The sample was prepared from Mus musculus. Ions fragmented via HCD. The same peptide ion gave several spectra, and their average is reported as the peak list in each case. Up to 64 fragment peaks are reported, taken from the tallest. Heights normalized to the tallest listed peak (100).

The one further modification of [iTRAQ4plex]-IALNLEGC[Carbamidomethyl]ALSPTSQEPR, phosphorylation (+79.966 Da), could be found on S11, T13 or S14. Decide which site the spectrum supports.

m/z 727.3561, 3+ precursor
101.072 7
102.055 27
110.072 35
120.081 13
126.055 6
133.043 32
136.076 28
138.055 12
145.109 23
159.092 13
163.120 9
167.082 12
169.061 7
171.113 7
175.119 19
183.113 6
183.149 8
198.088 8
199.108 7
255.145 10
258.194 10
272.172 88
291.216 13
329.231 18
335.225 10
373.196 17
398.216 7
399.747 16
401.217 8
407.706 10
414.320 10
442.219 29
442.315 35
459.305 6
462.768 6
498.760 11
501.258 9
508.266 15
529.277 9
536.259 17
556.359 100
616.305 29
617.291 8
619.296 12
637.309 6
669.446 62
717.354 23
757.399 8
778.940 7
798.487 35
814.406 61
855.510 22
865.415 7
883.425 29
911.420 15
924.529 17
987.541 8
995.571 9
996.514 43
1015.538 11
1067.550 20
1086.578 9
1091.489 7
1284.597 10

A fit to y7++ at 407.706, y6+ at 717.354 and y7+ at 814.406 is obtained with S11 and not with T13. Take y5+ at 616.305, y6+ at 717.354 and y7+ at 814.406: this evidence fits S11 and not S14. The residue carrying it is S11: [iTRAQ4plex]-IALNLEGC[Carbamidomethyl]ALS[Phospho]PTSQEPR.

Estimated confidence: very high
Peak identities: 101.072 -> Imm-Q; 102.055 -> Imm-E; 133.043 -> Imm-C(cam); 145.109 -> intact tag; 171.113 -> internal-PT-CO; 175.119 -> y1+; 199.108 -> internal-PT; 255.145 -> y2-NH3+; 258.194 -> b1+; 272.172 -> y2+; 329.231 -> b2+; 401.217 -> y3+; 407.706 -> y7++; 414.320 -> a3+; 442.219 -> y8-H3PO4++; 442.315 -> b3+; 498.760 -> y9-H3PO4++; 529.277 -> y4+; 556.359 -> b4+; 616.305 -> y5+; 669.446 -> b5+; 717.354 -> y6+; 798.487 -> b6+; 814.406 -> y7+; 855.510 -> b7+; 883.425 -> y8-H3PO4+; 987.541 -> a8+; 996.514 -> y9-H3PO4+; 1015.538 -> b8+; 1067.550 -> y10-H3PO4+; 1086.578 -> b9+; 1284.597 -> y12-H3PO4+